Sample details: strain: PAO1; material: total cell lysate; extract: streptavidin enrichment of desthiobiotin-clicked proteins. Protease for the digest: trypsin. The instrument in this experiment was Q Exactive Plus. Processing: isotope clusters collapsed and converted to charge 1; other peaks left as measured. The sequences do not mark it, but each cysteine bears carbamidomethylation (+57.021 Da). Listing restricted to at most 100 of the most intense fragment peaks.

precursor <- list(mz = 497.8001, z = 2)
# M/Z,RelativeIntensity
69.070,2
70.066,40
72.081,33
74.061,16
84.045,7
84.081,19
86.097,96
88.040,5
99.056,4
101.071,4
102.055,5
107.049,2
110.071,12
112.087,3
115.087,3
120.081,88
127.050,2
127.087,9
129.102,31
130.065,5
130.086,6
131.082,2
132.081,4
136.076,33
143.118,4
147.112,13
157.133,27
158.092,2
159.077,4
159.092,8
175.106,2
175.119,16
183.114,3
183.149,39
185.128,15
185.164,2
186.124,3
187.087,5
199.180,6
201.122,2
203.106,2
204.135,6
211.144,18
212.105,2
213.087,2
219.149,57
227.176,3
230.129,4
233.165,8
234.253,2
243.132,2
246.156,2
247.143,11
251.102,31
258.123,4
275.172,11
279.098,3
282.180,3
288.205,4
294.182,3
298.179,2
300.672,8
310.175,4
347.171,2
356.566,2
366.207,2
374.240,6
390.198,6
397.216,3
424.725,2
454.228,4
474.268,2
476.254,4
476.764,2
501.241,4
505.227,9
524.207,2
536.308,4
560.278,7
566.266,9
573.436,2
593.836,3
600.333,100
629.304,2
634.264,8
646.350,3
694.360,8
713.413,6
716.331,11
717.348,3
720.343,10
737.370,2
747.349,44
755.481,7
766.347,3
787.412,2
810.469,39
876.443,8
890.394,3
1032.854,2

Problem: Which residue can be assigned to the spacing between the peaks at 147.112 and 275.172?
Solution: With a residue mass of 128.059, glutamine (Q) matches the gap of 128.060.

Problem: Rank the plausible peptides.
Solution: IAPLPEVQK (0.98)

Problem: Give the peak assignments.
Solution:
70.066 immonium P
72.081 immonium V
84.045 immonium E-18
84.081 immonium K-17
86.097 immonium L/I
101.071 immonium Q
102.055 immonium E
129.102 y1-18
130.086 y1-17
147.112 y1
157.133 a2
185.128 b2
275.172 y2
282.180 b3
300.672 y5(2+)
374.240 y3
454.228 int PEVQ
536.308 int PLPEV
600.333 y5
713.413 y6
810.469 y7